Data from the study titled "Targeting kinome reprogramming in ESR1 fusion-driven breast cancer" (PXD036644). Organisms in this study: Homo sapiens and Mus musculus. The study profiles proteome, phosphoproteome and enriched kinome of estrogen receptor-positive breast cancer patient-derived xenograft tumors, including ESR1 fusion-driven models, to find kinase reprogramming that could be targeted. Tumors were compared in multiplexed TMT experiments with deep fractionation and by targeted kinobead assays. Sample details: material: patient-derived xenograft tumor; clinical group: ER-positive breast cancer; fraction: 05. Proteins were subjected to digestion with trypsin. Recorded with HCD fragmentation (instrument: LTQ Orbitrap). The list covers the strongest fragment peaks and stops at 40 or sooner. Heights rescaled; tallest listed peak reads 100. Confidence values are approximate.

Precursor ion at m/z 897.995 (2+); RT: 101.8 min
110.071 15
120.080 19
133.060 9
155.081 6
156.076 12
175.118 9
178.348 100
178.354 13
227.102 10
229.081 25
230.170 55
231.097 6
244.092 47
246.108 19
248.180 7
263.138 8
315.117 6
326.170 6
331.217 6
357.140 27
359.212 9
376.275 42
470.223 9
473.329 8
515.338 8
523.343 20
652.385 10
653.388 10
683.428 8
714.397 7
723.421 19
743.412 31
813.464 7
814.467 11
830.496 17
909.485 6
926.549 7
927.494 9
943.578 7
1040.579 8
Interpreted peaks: 175.118 (y1 +R), 359.212 (b1 +[+229.1629]-E), 743.412 (b5), 331.217 (a1), 120.080 (F immonium), 230.170 (cleaved tag)
Candidates, best first:
1. [+229.1629]-EVLGDLEEFLVFR (good, 90%)
Calculated mass: 1793.9766 Da
Explained intensity: 20%
Bond coverage: 3 of 12
Residues the ladder does not order: V2-D5, L6-F12